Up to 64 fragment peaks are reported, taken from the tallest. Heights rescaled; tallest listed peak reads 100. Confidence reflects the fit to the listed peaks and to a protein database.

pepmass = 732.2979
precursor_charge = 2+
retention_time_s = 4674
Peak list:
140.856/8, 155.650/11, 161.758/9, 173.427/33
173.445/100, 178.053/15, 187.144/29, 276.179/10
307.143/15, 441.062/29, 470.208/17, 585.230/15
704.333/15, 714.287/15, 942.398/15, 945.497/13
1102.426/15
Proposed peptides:
* TLM(+15.99)C(+57.02)DIEDYC(+57.02)K	confident
PTMs: oxidation on M3, carbamidomethylation on C4 and carbamidomethylation on C10
Theoretical neutral mass: 1462.5778 Da
Error: +2.3 ppm
Cleavages seen: 6 of 10
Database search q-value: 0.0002
Observed mass: 1462.581 Da
Matched peaks: a2 = 187.144, y2 = 307.143, y3 = 470.208, y4 = 585.230, y5 = 714.287, y7 = 942.398, y8 = 1102.426

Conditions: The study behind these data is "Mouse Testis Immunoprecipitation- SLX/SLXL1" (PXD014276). The sample was sourced from Mus musculus. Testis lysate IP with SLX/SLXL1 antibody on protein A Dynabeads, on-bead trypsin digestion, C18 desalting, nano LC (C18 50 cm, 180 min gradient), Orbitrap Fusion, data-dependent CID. The sample: material: testis lysate; treatment: SLX/SLXL1 antibody immunoprecipitation. The protein sample was treated with trypsin for digestion. Fragmentation used: HCD.